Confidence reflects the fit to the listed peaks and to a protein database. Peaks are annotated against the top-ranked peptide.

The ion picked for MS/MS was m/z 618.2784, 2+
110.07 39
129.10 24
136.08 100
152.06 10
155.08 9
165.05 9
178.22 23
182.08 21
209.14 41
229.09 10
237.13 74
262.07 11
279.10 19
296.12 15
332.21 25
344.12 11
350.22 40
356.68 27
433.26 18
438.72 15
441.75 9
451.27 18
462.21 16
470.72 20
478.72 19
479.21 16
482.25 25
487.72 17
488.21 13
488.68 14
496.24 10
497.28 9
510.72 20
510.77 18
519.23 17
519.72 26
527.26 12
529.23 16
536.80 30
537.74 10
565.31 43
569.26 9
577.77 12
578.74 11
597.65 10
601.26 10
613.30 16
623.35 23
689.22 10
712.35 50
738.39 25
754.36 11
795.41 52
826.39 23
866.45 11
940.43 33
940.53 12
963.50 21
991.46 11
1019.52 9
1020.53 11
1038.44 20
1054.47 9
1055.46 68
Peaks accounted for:
| m/z | ion |
|---|---|
| 110.07 | imm(H) |
| 136.08 | imm(Y) |
| 182.08 | y1 |
| 209.14 | a2 |
| 229.09 | int. NN |
| 237.13 | b2 |
| 279.10 | y2-NH3 |
| 296.12 | y2 |
| 332.21 | b3-H2O |
| 350.22 | b3 |
| 356.68 | b6++ |
| 433.26 | b4-H2O |
| 451.27 | b4 |
| 462.21 | b8-NH3++ |
| 470.72 | b8++ |
| 519.23 | b9-NH3++ |
| 565.31 | b5 |
| 712.35 | b6 |
| 826.39 | b7 |
| 940.43 | b8 |
| 1054.47 | b9 |
Matches:
  HVITNM[Oxidation]NNNY (prob. 0.99)
Molecular formula: C51H78N16O18S
Calculated mass: 1234.5401 Da
Precursor mass error: +1.8 ppm
Backbone bonds with an ion: 8 of 9
Protein match: Complement C1q subcomponent subunit B (C1QB, P02746)
Location: 144-153
Neutral mass: 1234.542 Da

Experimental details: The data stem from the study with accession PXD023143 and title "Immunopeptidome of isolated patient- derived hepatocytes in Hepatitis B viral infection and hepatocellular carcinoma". This one is from Homo sapiens. Sample details: extract: HLA-I bound peptides (immunoprecipitation). The peptides were not produced by a protease digestion step. Setup: Orbitrap Fusion Lumos, HCD.